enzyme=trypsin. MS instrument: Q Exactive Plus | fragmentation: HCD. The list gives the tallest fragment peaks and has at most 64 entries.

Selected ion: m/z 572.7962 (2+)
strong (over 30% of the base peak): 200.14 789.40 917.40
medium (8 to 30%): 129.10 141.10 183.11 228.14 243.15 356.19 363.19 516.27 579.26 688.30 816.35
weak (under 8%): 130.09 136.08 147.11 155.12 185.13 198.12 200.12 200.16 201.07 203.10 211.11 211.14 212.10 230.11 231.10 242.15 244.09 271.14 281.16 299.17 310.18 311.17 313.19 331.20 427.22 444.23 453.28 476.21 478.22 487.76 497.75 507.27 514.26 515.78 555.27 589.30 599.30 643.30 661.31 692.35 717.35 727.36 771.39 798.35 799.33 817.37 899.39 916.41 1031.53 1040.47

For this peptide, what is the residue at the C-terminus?
K = lysine.

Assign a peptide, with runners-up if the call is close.
(+42.01)-AK(+114.04)PLTDSEK
Est. probability: 99%

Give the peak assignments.
129.10 (y1-H2O), 130.09 (y1-NH3), 147.11 (y1), 231.10 (y4-NH3^2+), 356.19 (b2), 363.19 (y3), 427.22 (internal PLTD), 453.28 (internal K(+114.04)PL), 478.22 (y4), 507.27 (y8-H2O^2+), 516.27 (y8^2+), 579.26 (y5), 643.30 (internal PLTDSE), 692.35 (y6), 771.39 (y7-H2O), 789.40 (y7), 1031.53 (y8)

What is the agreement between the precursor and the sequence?
We calculate m/z 572.7959, so the error is +0.6 ppm.